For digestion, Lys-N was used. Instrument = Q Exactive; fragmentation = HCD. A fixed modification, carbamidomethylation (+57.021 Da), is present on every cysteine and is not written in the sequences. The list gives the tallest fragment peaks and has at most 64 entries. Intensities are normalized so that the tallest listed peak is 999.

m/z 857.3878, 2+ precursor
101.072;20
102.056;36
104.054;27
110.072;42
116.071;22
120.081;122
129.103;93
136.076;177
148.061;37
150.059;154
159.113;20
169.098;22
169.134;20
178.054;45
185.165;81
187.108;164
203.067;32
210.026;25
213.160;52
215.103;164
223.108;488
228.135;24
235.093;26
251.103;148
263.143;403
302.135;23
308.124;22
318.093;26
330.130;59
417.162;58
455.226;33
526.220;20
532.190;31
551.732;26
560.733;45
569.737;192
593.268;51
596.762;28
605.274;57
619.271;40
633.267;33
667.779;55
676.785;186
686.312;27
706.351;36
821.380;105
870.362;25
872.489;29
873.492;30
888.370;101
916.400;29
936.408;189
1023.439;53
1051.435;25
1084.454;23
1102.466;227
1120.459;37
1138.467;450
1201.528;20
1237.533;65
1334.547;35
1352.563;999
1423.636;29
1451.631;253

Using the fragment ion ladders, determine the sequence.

At charge 2+, a precursor m/z of 857.3878 gives a neutral mass of 1712.761 Da.

b series, read from the N-terminus, beginning at a proton (1.007):
b2 251.103: +250.096 = maybe S + Y; order not shown
b3 308.124: +57.021 = G
b5 593.268: +285.144 = maybe E + R, or V + W; order not shown
b6 706.351: +113.083 = L/I
b7 821.380: +115.029 = D
b8 936.408: +115.028 = D
b9 1023.439: +87.031 = S
b10 1138.467: +115.028 = D
b11 1237.533: +99.066 = V
b12 1352.563: +115.030 = D
b13 1451.631: +99.068 = V
From the end of the b ladder to the whole peptide (MH+, less water): 244.13 = maybe F + P, or L/I + M; order not shown

Sequence with mass gaps: [250.096]G[285.144]LDDSDVDV[244.13]. Leu and Ile weigh the same, so both are written L.

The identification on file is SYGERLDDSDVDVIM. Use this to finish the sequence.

SY weighs 250.095, for the gap of 250.096.
ER weighs 285.144, for the gap of 285.144.
IM weighs 244.125, for the gap of 244.13.
Total: 1712.756 Da calculated, 1712.761 Da from the precursor.

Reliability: very strong, 99%
Identified fragments: 102.06: imm(E) | 104.05: imm(M) | 136.08: imm(Y) | 150.06: y1 | 185.17: VI-CO internal | 187.11: DV-CO internal | 203.07: DS internal | 213.16: VI internal | 215.10: DV internal | 223.11: a2 | 251.10: b2 | 263.14: y2 | 302.14: SDV internal | 308.12: b3 | 318.09: DDS internal | 330.13: DVD internal | 417.16: DSDV internal | 560.73: b10-H2O^2 | 569.74: b10^2 | 593.27: b5 | 619.27: b11^2 | 667.78: b12-H2O^2 | 676.79: b12^2 | 706.35: b6 | 821.38: b7 | 936.41: b8 | 1023.44: b9 | 1120.46: b10-H2O | 1138.47: b10 | 1237.53: b11 | 1334.55: b12-H2O | 1352.56: b12 | 1423.64: a13 | 1451.63: b13